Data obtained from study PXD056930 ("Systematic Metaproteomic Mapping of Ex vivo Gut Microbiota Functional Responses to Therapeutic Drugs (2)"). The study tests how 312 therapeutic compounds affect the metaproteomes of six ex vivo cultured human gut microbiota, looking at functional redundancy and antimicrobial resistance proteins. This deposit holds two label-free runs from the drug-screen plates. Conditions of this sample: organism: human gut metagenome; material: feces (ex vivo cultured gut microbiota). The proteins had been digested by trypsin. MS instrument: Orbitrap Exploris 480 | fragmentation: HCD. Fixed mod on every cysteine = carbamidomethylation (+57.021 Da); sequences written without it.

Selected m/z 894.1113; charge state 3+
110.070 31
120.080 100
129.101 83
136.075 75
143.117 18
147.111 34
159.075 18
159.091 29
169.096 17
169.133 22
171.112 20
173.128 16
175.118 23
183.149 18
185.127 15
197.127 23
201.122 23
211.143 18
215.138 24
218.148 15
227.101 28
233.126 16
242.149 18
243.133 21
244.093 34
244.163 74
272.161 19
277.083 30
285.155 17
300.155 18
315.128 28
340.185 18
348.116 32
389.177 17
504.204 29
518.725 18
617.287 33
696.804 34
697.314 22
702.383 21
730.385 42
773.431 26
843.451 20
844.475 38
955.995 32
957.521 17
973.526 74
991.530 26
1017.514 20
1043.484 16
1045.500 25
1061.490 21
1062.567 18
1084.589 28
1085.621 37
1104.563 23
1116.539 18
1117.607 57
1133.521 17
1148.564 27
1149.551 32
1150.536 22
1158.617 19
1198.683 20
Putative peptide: M(+15.99)EAAGADRFAIQDALMPYQDLLPK
Reliability: strong
Mods: oxidation on M1 | Theoretical neutral mass: 2679.3037 Da | Precursor error: +3.1 ppm | Share of listed intensity explained: 38% | Precursor neutral mass: 2679.312 Da | Order not shown by the fragments: M1-E2, A4-A10, I11-D13, A14-L15, P17-L22
Marked peaks:
  120.080 immonium F
  129.101 y1-H2O
  136.075 immonium Y
  147.111 y1
  244.163 y2
  277.083 b2
  300.155 int DAL
  315.128 int QDA
  348.116 b3
  389.177 int PYQ
  504.204 int PYQD
  518.725 b10^2
  617.287 int PYQDL
  696.804 b13^2
  973.526 y8
  1104.563 y9